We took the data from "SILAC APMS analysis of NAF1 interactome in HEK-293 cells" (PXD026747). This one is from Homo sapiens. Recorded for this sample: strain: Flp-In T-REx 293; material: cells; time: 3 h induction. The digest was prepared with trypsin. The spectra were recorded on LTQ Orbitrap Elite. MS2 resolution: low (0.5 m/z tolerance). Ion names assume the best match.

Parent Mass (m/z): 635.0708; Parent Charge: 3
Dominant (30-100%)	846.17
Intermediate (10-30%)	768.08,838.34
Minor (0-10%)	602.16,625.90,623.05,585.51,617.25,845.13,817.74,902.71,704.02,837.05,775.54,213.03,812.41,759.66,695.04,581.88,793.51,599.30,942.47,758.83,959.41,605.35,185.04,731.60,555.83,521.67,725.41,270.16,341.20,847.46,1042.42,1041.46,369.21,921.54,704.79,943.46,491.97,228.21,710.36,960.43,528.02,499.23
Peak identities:
y7 793.51
y11^2 623.05
y12^2 +R[Label:13C(6)] 704.02
y13^2 +Q 768.08
y14^2 +V 817.74
y15^2 +G 846.17
y16^2 +L 902.71
y16^3 602.16
b2 +VL 213.03
b11^2 599.30
b15^2 812.41
y7-H2O 775.54
y12-H2O^2 695.04
y15-H2O^2 837.05
Assignment: VLGVQR[Label:13C(6)]PLLQSTIIVEK[Label:2H(4)]
Reliability: 99%
Modifications: a heavy SILAC label on R6 and a SILAC label on K17 | Molecular formula: C80[13C]6H149[2H]4N23O24 | Cleavages seen: 9 of 16 | Residues whose order the peaks leave open: P7-Q10, T12-V15, E16-K17